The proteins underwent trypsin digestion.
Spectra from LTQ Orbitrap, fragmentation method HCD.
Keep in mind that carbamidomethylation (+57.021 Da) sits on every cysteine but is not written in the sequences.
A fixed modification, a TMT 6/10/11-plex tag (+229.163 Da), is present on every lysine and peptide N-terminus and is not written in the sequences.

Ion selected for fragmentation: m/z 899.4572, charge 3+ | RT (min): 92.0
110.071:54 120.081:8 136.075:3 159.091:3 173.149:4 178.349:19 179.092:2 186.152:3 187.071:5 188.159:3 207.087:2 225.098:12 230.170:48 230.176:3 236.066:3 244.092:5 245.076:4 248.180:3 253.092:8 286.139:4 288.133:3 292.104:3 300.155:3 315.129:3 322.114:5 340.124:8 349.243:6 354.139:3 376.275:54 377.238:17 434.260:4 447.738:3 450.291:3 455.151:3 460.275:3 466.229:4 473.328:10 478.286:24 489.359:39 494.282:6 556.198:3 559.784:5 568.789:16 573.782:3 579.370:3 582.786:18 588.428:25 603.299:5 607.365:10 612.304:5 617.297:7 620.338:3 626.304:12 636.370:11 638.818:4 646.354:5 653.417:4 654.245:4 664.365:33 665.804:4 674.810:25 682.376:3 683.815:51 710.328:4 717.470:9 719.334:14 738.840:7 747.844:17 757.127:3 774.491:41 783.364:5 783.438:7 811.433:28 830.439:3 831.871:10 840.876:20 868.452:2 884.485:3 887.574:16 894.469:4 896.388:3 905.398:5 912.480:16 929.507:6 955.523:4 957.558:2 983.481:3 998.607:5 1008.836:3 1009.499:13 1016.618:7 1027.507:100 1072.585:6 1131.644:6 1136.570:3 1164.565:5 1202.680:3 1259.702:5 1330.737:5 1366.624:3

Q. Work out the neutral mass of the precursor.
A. In daltons, 2695.350, from (m/z − 1.00728) × 3.

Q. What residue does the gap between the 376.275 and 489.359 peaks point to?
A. Measured gap 113.084 versus residue mass 113.084: a match to leucine or isoleucine (L/I).

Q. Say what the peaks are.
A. [(376.275, "y1"), (489.359, "y2"), (588.428, "y3"), (717.470, "y4"), (774.491, "y5"), (887.574, "y6"), (1016.618, "y7"), (1131.644, "y8"), (1202.680, "y9"), (1259.702, "y10"), (1330.737, "y11"), (377.238, "b1"), (478.286, "b2"), (664.365, "b3"), (811.433, "b4"), (912.480, "b5"), (1027.507, "b6"), (1164.565, "b7"), (582.786, "b7++"), (626.304, "b8++"), (1366.624, "b9"), (683.815, "b9++"), (719.334, "b10++"), (747.844, "b11++"), (783.364, "b12++"), (840.876, "b13++"), (905.398, "b14++"), (998.607, "y7-H2O"), (460.275, "b2-H2O"), (646.354, "b3-H2O"), (894.469, "b5-H2O"), (1009.499, "b6-H2O"), (573.782, "b7-H2O++"), (617.297, "b8-H2O++"), (674.810, "b9-H2O++"), (710.328, "b10-H2O++"), (738.840, "b11-H2O++"), (831.871, "b13-H2O++"), (896.388, "b14-H2O++"), (349.243, "a1"), (450.291, "a2"), (636.370, "a3"), (783.438, "a4"), (884.485, "a5"), (1136.570, "a7"), (187.071, "internal DA"), (207.087, "internal HS-H2O"), (225.098, "internal HS"), (244.092, "internal DAG"), (245.076, "internal DE"), (253.092, "internal DH"), (286.139, "internal GEV"), (288.133, "internal TW"), (300.155, "internal ELG"), (315.129, "internal DAGA"), (322.114, "internal DHS-H2O"), (340.124, "internal DHS"), (354.139, "internal TDH"), (455.151, "internal DHSD"), (110.071, "H immonium"), (120.081, "F immonium"), (159.091, "W immonium"), (230.170, "cleaved tag")]

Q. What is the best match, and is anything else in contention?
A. {"FTWFTDHSDAGADELGEVIK": "very strong"}